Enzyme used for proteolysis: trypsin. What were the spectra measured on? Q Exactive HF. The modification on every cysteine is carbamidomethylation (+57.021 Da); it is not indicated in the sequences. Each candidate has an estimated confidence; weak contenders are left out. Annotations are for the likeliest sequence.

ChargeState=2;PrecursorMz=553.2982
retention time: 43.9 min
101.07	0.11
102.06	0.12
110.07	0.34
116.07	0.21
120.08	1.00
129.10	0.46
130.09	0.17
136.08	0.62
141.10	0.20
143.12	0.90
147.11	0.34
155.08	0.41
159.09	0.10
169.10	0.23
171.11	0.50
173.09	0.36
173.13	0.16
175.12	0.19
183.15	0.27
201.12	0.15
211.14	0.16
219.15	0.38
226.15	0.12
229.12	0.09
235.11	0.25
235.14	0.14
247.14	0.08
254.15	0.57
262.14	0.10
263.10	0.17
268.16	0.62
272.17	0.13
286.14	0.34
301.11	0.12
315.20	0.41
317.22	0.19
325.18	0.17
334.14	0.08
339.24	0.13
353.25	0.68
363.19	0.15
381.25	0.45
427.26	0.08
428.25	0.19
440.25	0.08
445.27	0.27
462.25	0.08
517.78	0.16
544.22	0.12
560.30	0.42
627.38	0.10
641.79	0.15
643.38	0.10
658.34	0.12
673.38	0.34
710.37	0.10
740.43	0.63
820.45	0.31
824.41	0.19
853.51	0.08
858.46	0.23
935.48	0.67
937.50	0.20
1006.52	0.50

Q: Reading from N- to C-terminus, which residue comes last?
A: The residue is lysine (K).

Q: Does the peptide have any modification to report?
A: No, none.

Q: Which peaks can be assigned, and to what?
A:
120.08,immonium F
143.12,a2
935.48,y8
171.11,b2
1006.52,y9
129.10,y1-18
560.30,y5
286.14,b3
673.38,y6
147.11,y1
820.45,y7
445.27,y4
428.25,y4-17
317.22,y3
130.09,y1-17
301.11,int. DQG
101.07,immonium Q
427.26,y4-18
334.14,int. ADF

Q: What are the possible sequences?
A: VADFIDQGLK
ID confidence: almost certain

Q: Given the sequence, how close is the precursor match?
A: From the calculated m/z, 553.2980, an error of +0.3 ppm follows.

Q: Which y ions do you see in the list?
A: y1, y3, y4, y5, y6, y7, y8 and y9.

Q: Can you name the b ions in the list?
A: b2 and b3.

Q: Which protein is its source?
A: Serine hydroxymethyltransferase (LOC116294984, A0A6P8HQA2, Actinia tenebrosa), residues 413 to 422.